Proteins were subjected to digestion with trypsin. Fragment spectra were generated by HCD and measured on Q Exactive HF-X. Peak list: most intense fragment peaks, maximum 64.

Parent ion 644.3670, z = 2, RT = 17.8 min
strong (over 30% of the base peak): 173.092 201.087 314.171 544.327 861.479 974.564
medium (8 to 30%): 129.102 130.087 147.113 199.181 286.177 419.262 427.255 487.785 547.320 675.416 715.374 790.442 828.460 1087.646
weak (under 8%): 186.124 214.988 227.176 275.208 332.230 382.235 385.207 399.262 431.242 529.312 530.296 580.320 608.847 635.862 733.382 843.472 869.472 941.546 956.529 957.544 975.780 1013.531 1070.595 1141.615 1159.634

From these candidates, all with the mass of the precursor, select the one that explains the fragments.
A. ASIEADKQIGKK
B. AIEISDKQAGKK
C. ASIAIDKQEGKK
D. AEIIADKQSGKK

Best fit: D

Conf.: secure, 99%
Peak assignments: y1-H2O+ (129.10) | y1-NH3+ (130.09) | y1+ (147.11) | a2+ (173.09) | internal GK (186.12) | internal II-CO (199.18) | b2+ (201.09) | internal II (227.18) | y2+ (275.21) | a3+ (286.18) | b3+ (314.17) | y3+ (332.23) | a4+ (399.26) | y4+ (419.26) | b4+ (427.26) | y8++ (431.24) | y9++ (487.79) | y5-H2O+ (529.31) | y5-NH3+ (530.30) | y10++ (544.33) | y5+ (547.32) | y11++ (608.85) | y6+ (675.42) | y7+ (790.44) | y8-H2O+ (843.47) | y8+ (861.48) | b8+ (869.47) | y9-NH3+ (957.54) | y9+ (974.56) | b10+ (1013.53) | y10+ (1087.65) | b11+ (1141.62)